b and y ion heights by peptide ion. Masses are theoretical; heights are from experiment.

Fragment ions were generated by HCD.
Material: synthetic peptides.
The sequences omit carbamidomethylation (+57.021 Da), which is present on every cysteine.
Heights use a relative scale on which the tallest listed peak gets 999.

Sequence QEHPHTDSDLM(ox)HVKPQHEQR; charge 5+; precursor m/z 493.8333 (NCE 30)
175.119(214) <y1>
258.108(38) <b2>
285.143(197) <y4(2+)>
303.178(587) <y2>
386.876(513) <y9(3+)>
395.167(42) <b3>
397.699(697) <y6(2+)>
432.220(622) <y3>
435.888(125) <y10(3+)>
461.746(546) <y7(2+)>
473.582(201) <y11(3+)>
511.281(612) <y8(2+)>
524.210(64) <b9(2+)>
540.935(210) <y13(3+)>
569.279(496) <y4>
579.278(167) <y14(3+)>
579.810(999) <y9(2+)>
612.960(237) <y15(3+)>
658.646(76) <y16(3+)>
697.338(64) <y5>
794.390(748) <y6>
922.485(163) <y7>
1021.554(45) <y8>

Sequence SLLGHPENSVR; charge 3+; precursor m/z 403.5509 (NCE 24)
175.119(20) <y1>
201.123(150) <b2>
274.187(4) <y2>
314.207(5) <b3>
351.182(68) <y6(2+)>
361.219(6) <y3>
419.712(229) <y7(2+)>
448.223(179) <y8(2+)>
475.262(26) <y4>
504.765(999) <y9(2+)>
508.288(3) <b5>
561.307(59) <y10(2+)>
604.305(21) <y5>
701.358(551) <y6>
838.417(4) <y7>
895.438(6) <y8>

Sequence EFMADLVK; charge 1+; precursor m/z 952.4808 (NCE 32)
147.113(470) <y1>
246.181(490) <y2>
277.118(657) <b2>
359.265(999) <y3>
408.159(241) <b3>
474.292(576) <y4>
479.196(98) <b4>
545.329(428) <y5>
594.223(478) <b5>
707.307(175) <b6>
806.375(118) <b7>

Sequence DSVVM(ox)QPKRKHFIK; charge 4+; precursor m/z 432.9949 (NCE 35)
147.113(579) <y1>
203.066(366) <b2>
260.197(169) <y2>
407.265(129) <y3>
443.592(294) <y10(3+)>
476.615(793) <y11(3+)>
509.638(62) <y12(3+)>
527.338(569) <y8(2+)>
544.324(132) <y4>
591.367(247) <y9(2+)>
664.885(999) <y10(2+)>
714.419(481) <y11(2+)>
1053.668(116) <y8>

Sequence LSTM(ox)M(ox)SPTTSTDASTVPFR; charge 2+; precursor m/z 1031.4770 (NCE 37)
175.119(176) <y1>
201.123(35) <b2>
302.171(34) <b3>
322.187(34) <y2>
419.240(737) <y3>
449.206(47) <b4>
518.309(165) <y4>
619.356(48) <y5>
706.388(129) <y6>
777.425(491) <y7>
892.452(113) <y8>
993.500(105) <y9>
1080.532(352) <y10>
1181.580(202) <y11>
1282.627(121) <y12>
1379.680(999) <y13>
1466.712(303) <y14>
1613.748(29) <y15>

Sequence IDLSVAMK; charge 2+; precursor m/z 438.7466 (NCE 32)
147.113(265) <y1>
229.118(567) <b2>
278.153(482) <y2>
324.691(5) <y6(2+)>
342.202(17) <b3>
349.190(606) <y3>
429.234(7) <b4>
448.259(236) <y4>
535.291(480) <y5>
648.375(746) <y6>
763.402(999) <y7>

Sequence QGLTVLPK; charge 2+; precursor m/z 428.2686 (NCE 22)
147.113(90) <y1>
186.087(61) <b2>
244.166(970) <y2>
279.186(84) <y5(2+)>
299.171(77) <b3>
335.729(76) <y6(2+)>
357.250(999) <y3>
364.239(7) <y7(2+)>
400.219(9) <b4>
456.318(339) <y4>
499.287(13) <b5>
557.366(468) <y5>
612.372(22) <b6>
670.450(122) <y6>
709.424(14) <b7>
727.471(121) <y7>

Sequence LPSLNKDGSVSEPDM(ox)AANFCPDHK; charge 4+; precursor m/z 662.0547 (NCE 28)
147.113(398) <y1>
200.103(170) <y3(2+)>
211.144(189) <b2>
284.172(607) <y2>
496.251(848) <y4>
530.237(529) <y9(2+)>
603.755(196) <y10(2+)>
614.314(784) <b12(2+)>
709.795(999) <y12(2+)>
720.354(797) <b14(2+)>
793.872(630) <b15(2+)>
803.350(706) <y6>
812.358(609) <y22(3+)>
817.832(244) <y14(2+)>
829.391(520) <b16(2+)>
844.709(297) <y23(3+)>
917.393(761) <y7>
988.431(268) <y8>
1059.468(325) <y9>

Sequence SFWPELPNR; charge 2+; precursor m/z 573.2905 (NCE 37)
175.119(96) <y1>
235.108(53) <b2>
386.215(82) <y3>
499.299(178) <y4>
628.341(62) <y5>
725.394(999) <y6>
911.473(77) <y7>

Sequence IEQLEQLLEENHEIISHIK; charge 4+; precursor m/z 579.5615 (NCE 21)
147.113(7) <y1>
243.134(119) <b2>
260.197(8) <y2>
299.190(5) <y5(2+)>
371.193(259) <b3>
397.256(3) <y3>
450.233(25) <y11(3+)>
484.277(183) <b4>
487.928(177) <y12(3+)>
488.782(8) <y8(2+)>
525.623(78) <y13(3+)>
545.804(40) <y9(2+)>
568.309(72) <y14(3+)>
597.372(29) <y5>
610.325(132) <y10(2+)>
611.323(44) <y15(3+)>
613.319(142) <b5>
649.018(26) <y16(3+)>
674.846(905) <y11(2+)>
691.704(129) <y17(3+)>
710.456(8) <y6>
723.711(10) <b18(3+)>
731.388(999) <y12(2+)>
734.718(28) <y18(3+)>
741.378(363) <b6>
787.930(375) <y13(2+)>
803.391(16) <b13(2+)>
851.960(79) <y14(2+)>
854.462(196) <b7>
859.933(4) <b14(2+)>
916.475(16) <b15(2+)>
916.481(16) <y15(2+)>
967.546(8) <b8>
976.557(5) <y8>